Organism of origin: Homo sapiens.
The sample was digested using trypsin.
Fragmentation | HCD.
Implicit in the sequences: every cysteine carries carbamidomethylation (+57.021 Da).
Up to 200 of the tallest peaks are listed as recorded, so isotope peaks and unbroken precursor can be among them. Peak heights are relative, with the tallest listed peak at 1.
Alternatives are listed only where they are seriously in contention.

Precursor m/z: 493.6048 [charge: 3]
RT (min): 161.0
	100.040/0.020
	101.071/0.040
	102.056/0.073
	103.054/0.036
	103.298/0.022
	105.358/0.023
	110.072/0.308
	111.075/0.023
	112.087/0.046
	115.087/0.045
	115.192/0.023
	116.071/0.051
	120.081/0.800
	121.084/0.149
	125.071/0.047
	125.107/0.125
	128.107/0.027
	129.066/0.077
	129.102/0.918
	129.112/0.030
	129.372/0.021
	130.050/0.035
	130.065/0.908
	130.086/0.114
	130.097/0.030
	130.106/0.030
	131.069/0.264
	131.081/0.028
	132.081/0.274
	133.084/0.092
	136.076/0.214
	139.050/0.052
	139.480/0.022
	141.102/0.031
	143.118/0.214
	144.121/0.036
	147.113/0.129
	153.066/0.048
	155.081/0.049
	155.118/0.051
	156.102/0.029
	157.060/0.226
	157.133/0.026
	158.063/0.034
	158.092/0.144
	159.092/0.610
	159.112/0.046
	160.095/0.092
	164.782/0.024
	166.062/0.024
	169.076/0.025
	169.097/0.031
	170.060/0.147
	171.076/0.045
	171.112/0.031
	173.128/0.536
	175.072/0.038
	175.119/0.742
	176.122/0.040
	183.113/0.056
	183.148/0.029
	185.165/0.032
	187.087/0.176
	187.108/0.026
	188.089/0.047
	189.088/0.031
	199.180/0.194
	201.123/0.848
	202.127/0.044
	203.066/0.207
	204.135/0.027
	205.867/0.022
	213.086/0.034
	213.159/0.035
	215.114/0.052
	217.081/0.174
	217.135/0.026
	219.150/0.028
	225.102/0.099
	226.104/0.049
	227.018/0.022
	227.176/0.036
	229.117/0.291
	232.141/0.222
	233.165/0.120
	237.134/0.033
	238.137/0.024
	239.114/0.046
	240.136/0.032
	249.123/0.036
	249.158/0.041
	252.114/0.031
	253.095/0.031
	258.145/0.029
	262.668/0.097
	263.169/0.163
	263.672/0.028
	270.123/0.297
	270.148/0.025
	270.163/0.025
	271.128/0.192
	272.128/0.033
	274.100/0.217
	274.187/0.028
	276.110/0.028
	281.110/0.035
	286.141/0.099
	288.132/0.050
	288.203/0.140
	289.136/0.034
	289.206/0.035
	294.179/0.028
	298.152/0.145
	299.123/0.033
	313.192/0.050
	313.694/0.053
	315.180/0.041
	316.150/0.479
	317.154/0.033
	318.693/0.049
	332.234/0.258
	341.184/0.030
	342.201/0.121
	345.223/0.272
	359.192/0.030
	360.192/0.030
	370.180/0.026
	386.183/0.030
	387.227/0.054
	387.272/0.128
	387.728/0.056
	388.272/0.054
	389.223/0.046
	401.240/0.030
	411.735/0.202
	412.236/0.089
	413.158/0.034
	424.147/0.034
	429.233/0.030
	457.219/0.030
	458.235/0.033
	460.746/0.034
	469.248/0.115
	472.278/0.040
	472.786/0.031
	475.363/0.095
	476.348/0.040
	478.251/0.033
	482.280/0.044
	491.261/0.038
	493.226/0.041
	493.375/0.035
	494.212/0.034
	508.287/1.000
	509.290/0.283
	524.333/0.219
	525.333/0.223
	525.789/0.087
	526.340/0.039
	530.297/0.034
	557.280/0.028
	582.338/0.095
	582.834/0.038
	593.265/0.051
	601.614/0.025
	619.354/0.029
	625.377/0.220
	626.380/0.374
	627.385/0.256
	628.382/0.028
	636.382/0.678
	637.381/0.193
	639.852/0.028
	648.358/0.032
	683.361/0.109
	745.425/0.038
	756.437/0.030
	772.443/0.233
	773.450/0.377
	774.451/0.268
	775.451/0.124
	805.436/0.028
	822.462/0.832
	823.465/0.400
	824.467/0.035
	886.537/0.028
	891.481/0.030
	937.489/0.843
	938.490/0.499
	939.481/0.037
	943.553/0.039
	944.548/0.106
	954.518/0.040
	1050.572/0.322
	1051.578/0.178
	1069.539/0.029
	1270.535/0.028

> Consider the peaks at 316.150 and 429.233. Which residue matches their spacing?
The gap is 113.083, which matches leucine or isoleucine (L/I), residue mass 113.084.

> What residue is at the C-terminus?
Arginine, written R.

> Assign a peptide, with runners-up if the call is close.
LSDLLDWKYLGR
Chance of being right: 0.99

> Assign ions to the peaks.
508.29 [y_4] | 201.12 [b_2] | 937.49 [y_7] | 822.46 [y_6] | 175.12 [y_1] | 636.38 [y_5] | 159.09 [imm(W)] | 173.13 [a_2] | 938.49 [y_7 isotope] | 316.15 [b_3] | 823.47 [y_6 isotope] | 1050.57 [y_8] | 229.12 [internal DL] | 509.29 [y_4 isotope] | 345.22 [y_3] | 232.14 [y_2] | 136.08 [imm(Y)] | 143.12 [internal LG-28] | 203.07 [internal SD] | 411.74 [y_6^2+] | 199.18 [internal LL-28] | 637.38 [y_5 isotope] | 1051.58 [y_8 isotope] | 158.09 [y_1-17] | 342.20 [internal DLL] | 469.25 [y_7^2+] | 683.36 [y_11^2+] | 582.34 [y_9^2+] | 160.10 [imm(W) isotope] | 412.24 [y_6^2+ isotope] | 525.79 [y_8^2+] | 183.11 [b_2-18] | 215.11 [y_2-17] | 318.69 [y_5^2+] | 112.09 [imm(R-17)] | 202.13 [b_2 isotope] | 315.18 [internal WK] | 176.12 [y_1 isotope] | 582.83 [y_9^2+ isotope] | 491.26 [y_4-17] | 175.07 [internal SD-28] | 144.12 [internal LG-28 isotope] | 227.18 [internal LL] | 824.47 [y_6 2nd isotope] | 317.15 [b_3 isotope] | 171.11 [internal LG] | 429.23 [b_4] | 401.24 [a_4] | 129.11 [imm(R)] | 619.35 [y_5-17] | 805.44 [y_6-17]

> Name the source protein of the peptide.
Glycogen [starch] synthase, muscle (GYS1, P13807), residues 592 to 603.

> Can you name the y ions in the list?
y1, y2, y3, y4, y5, y6, y7, y8, y9 and y11.